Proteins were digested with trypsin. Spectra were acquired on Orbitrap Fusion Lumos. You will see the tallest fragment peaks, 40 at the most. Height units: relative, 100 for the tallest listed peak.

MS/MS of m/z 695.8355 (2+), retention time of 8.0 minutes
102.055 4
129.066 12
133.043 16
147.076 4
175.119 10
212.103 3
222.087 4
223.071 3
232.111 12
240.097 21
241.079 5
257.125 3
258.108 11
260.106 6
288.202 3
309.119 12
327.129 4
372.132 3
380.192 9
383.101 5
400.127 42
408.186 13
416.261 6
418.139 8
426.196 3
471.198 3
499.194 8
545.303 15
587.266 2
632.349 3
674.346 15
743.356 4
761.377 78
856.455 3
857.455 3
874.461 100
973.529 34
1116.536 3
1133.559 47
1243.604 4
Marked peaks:
  175.119 y1 +R
  288.202 y2 +I
  416.261 y3 +Q
  545.303 y4 +E
  674.346 y5 +E
  761.377 y6 +S
  874.461 y7 +L
  973.529 y8 +V
  1133.559 y9 +C(cam)
  258.108 b2 +EQ
  418.139 b3 +C(cam)
  856.455 y7-H2O
  1116.536 y9-NH3
  1243.604 y10-H2O
  240.097 b2-H2O
  241.079 b2-NH3
  400.127 b3-H2O
  499.194 b4-H2O
  102.055 a1
  232.111 int(C(cam)V-CO)
  260.106 int(C(cam)V)
  133.043 imm. C(cam)
  857.455 y7-H2O M+1
Proposed sequence: EQC(cam)VLSEEQIR, 99%
Elemental formula: C56H95N17O22S; Theoretical neutral mass: 1389.6558 Da; Precursor mass error: +0.4 ppm; Share of listed intensity explained: 84%; Bond coverage: 9 of 10